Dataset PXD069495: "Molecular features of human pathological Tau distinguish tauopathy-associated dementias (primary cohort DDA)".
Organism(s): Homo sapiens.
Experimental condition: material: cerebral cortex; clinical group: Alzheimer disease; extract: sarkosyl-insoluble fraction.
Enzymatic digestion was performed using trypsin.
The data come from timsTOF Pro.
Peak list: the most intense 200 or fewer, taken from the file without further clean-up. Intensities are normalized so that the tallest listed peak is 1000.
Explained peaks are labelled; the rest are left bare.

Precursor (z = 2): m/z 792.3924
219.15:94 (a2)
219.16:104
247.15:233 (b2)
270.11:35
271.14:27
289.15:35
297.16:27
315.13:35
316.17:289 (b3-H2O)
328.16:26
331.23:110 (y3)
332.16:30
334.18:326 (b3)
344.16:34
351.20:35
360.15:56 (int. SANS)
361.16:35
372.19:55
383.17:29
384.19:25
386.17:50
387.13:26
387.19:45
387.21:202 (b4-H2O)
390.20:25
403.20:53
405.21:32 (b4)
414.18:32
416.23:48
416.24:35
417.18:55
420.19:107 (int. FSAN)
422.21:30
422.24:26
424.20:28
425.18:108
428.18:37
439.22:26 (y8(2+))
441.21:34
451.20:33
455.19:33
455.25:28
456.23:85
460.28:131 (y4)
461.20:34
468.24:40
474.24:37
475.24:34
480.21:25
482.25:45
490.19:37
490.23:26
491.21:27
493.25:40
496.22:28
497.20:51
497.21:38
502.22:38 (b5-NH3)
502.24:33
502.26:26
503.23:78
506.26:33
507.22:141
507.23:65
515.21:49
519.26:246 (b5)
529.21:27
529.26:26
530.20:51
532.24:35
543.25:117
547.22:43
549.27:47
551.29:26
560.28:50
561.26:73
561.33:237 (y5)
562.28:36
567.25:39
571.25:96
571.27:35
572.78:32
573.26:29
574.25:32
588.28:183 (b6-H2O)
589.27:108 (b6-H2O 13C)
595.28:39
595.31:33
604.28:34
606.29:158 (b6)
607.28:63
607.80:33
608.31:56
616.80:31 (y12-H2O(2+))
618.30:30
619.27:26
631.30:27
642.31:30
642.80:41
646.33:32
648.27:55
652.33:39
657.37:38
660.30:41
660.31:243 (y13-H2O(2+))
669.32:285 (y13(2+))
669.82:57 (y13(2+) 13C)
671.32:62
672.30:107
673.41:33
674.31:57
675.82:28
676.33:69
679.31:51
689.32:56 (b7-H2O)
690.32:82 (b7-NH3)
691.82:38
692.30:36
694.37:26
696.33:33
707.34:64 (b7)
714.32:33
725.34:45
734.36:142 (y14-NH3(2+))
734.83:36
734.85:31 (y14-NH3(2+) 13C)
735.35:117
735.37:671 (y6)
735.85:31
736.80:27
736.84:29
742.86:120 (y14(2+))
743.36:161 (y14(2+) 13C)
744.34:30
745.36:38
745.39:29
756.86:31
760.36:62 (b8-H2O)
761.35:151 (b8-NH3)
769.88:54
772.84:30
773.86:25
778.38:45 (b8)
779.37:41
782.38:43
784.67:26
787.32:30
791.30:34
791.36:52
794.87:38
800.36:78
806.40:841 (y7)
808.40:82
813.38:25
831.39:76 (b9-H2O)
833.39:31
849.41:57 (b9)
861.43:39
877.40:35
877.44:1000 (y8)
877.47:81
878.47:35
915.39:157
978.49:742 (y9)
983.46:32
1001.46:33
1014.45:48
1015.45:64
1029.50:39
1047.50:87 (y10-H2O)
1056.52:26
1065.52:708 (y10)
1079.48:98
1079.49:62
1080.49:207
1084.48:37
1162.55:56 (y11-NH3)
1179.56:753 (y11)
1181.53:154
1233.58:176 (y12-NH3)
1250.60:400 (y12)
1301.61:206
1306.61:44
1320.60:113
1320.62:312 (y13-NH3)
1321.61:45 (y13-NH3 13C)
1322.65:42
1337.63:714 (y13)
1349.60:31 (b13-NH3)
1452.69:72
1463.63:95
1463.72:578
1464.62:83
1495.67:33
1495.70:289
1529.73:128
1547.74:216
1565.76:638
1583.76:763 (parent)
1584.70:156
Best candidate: VFSANSTAAC(+71.04)TELAK
Estimated confidence: 0.99
PTMs: propionamide on C10; Calculated monoisotopic mass: 1582.7661 Da; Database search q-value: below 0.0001; Protein match: Phosphoribosyl pyrophosphate synthase-associated protein 1 (PRPSAP1, Q14558); Protein positions: 10-24; Taxon: Homo sapiens; Observed mass: 1582.770 Da; Order not shown by the fragments: L13-K15